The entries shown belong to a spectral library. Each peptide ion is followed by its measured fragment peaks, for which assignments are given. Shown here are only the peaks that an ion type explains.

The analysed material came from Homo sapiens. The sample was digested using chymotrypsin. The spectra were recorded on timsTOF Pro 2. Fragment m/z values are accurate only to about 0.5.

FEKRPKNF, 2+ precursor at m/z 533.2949
249.15 19 a2+
377.26 5 a3+
395.27 29 y6++
408.26 7 y3+
450.78 54 b7++ or y7-H2O++
459.79 44 y7++
505.30 10 y4+
524.31 13 p-H2O++
561.34 33 b4+
562.34 6 b4+ 13C
641.39 14 b5-NH3+
644.37 13 y5-NH3+
658.38 12 b5+
661.39 42 y5+
662.40 13 y5+ 13C
786.47 16 b6+
789.48 100 y6+
790.48 49 y6+ 13C
901.50 16 y7-NH3+
918.51 25 y7+
919.52 17 y7+ 13C
Conf.: very high, 99%

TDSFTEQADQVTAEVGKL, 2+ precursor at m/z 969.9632
317.25 74 y3+
416.31 55 y4+
417.32 17 y4+ 13C
433.28 11 b4-H2O+
451.21 15 b4+
534.25 12 b5-H2O+
545.35 63 y5+
552.26 19 b5+
616.38 43 y6+
681.29 30 b6+
717.43 91 y7+
718.43 50 y7+ 13C
791.33 16 b7-H2O+
809.34 31 b7+
816.49 11 y8+
861.94 12 y16++
944.54 21 y9+
961.46 100 p-H2O++
995.39 18 b9+
1059.56 17 y10+
1130.57 13 y11+
1258.64 19 y12+
Conf.: very high, 99%

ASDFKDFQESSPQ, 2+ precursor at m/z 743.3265
244.16 100 y2+
314.16 4 y3-NH3+
331.19 30 y3+
393.21 9 a4+
418.22 14 y4+
421.20 9 b4+
529.25 9 y5-H2O+
547.26 9 y5+
549.29 6 b5+
606.81 8 y10++
646.32 4 b6-H2O+
664.31 17 b6+
675.31 20 y6+
734.34 15 p-H2O++
793.36 6 b7-H2O+
811.37 22 b7+
812.37 7 b7+ 13C
822.37 8 y7+
939.42 20 b8+
1051.46 4 b9-NH3+
1068.45 15 b9+
1155.48 25 b10+
1156.48 10 b10+ 13C
1224.50 20 b11-H2O+
1242.50 55 b11+
1243.50 32 b11+ 13C
Conf.: very high, 99%

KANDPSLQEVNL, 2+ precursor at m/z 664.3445
229.15 6 y2-NH3+
246.18 19 y2+
429.24 35 b4+
430.24 10 b4+ 13C
474.28 11 y4+
492.27 49 b9++
541.80 22 b10++
598.82 16 b11++
602.34 7 y5+
613.31 28 b6+
614.32 9 b6+ 13C
655.36 28 p-H2O++
708.39 8 b7-H2O+
726.39 62 b7+
727.39 18 b7+ 13C
802.44 6 y7+
854.44 71 b8+
855.44 40 b8+ 13C
899.49 9 y8+
966.45 7 b9-NH3+
983.47 100 b9+
984.48 59 b9+ 13C
1065.52 7 b10-NH3+
1082.54 69 b10+
1083.54 46 b10+ 13C
Conf.: very high, 99%